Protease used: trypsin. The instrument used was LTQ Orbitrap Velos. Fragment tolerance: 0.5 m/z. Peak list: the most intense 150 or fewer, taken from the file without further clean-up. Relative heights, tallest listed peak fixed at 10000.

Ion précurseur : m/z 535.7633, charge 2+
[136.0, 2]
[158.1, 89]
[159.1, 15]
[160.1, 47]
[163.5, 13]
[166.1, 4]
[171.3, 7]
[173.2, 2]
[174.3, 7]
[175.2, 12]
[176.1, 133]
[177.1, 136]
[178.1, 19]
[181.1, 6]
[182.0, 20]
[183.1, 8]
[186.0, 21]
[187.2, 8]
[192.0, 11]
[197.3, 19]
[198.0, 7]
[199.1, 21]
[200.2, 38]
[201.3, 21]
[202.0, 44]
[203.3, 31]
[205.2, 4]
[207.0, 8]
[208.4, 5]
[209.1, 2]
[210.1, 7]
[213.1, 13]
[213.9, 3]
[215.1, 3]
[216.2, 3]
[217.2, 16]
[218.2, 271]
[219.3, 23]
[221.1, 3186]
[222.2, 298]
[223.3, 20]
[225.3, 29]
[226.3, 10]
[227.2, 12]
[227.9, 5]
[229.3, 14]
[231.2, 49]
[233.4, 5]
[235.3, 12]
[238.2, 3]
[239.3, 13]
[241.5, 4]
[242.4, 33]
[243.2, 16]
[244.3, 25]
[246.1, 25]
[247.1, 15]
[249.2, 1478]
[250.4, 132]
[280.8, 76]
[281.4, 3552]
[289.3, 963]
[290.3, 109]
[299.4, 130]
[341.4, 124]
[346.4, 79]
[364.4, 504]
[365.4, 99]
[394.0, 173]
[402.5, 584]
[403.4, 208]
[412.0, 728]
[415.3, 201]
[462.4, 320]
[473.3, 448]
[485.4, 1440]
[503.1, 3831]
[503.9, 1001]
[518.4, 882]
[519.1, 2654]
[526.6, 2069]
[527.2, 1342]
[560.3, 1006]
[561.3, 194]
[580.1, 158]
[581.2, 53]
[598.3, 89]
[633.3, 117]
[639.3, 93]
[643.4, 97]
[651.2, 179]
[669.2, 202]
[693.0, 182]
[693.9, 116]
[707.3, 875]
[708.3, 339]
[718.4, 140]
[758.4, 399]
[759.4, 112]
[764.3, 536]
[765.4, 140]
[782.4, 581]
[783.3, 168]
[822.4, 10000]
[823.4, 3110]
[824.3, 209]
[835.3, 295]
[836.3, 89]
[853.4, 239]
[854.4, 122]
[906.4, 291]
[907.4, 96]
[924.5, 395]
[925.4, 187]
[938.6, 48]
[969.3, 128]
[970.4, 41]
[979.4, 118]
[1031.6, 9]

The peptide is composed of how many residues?
It contains 10 residues.

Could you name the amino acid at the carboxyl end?
K, that is, lysine.

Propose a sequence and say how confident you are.
TFDM(ox)SAIAAK
Posterior probability: 99%

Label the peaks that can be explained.
y(2) 218.2, y(3) 289.3, y(4) 402.5, y(5) 473.3, y(6) 560.3, y(7) 707.3, y(8) 822.4, y(8)^2+ 412.0, y(9)^2+ 485.4, b(2) 249.2, b(3) 364.4, b(6) 669.2, b(7) 782.4, b(8) 853.4, b(9) 924.5, b(7)-H2O 764.3, b(8)-H2O 835.3, b(9)-H2O 906.4, a(2) 221.1, precursor-H2O^2+ 526.6, b(3) isotope 365.4, y(4) isotope 403.4, y(6) isotope 561.3, y(7) isotope 708.3, b(7)-H2O isotope 765.4, b(7) isotope 783.3, y(8) isotope 823.4, b(8)-H2O isotope 836.3, b(8) isotope 854.4, b(9)-H2O isotope 907.4, b(9) isotope 925.4

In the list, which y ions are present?
y2, y3, y4, y5, y6, y7, y8 and y9.

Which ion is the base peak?
At m/z 822.4 the ion is y(8), which denotes the last 8 residues (DMSAIAAK), charge 1+.

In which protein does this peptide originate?
NAD(P)H-quinone oxidoreductase chain 4-1 (ndhD1, P32421), residues 193 to 202.

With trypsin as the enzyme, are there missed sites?
Missed sites: 0.